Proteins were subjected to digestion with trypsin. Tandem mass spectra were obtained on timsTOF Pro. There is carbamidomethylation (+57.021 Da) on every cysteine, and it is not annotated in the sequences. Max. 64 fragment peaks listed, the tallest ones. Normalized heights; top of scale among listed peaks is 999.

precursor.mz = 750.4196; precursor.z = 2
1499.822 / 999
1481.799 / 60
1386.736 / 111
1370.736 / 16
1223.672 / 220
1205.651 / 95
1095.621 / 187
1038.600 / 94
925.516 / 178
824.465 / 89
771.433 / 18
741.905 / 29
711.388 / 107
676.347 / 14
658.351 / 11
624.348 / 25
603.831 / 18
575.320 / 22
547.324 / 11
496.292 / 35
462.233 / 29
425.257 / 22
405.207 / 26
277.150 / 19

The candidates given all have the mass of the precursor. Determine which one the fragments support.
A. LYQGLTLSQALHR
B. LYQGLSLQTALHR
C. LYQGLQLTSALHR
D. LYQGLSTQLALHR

Option: A; peptide: LYQGLTLSQALHR.

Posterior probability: 0.99
Assigned peaks: b2 at 277.150, b3 at 405.207, y3 at 425.257, b4 at 462.233, y4 at 496.292, b5 at 575.320, y11-NH3^2 at 603.831, y5 at 624.348, b6-H2O at 658.351, b6 at 676.347, y6 at 711.388, p-NH3^2 at 741.905, b7-H2O at 771.433, y7 at 824.465, y8 at 925.516, y9 at 1038.600, y10 at 1095.621, y11-H2O at 1205.651, y11 at 1223.672, y12 at 1386.736, p at 1499.822